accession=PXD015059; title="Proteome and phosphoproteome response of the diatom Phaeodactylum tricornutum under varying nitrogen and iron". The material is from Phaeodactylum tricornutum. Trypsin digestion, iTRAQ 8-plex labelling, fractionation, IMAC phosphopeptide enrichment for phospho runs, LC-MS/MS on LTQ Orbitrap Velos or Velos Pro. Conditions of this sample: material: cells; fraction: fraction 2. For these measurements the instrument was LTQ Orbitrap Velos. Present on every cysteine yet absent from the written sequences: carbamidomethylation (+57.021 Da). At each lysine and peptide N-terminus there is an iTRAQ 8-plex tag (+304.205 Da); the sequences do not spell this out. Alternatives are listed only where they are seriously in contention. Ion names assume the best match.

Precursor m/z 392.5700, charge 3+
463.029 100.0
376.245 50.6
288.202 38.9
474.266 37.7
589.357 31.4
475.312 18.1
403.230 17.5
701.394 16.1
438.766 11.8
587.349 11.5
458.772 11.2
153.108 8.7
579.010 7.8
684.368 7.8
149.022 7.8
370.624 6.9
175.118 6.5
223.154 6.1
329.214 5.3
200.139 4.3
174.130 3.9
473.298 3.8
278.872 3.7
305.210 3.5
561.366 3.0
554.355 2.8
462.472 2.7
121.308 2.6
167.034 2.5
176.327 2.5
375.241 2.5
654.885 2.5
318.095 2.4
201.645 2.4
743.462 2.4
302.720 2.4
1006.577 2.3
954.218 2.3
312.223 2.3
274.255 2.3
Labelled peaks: 175.118: y(1) +R; 288.202: y(2) +L; 403.230: y(3) +D; 474.266: y(4) +A; 587.349: y(5) +I; 701.394: y(6) +N; 376.245: b(1) +A; 475.312: b(2) +V; 589.357: b(3) +N; 684.368: y(6)-17; 561.366: a(3); 305.210: cleaved tag
Call: AVNIADLR (prob. 0.99)
PTMs: only the fixed ones
Molecular formula: C44[13C]7H90N15[15N]O15
Calculated monoisotopic mass: 1174.6977 Da
Residues whose order the peaks leave open: none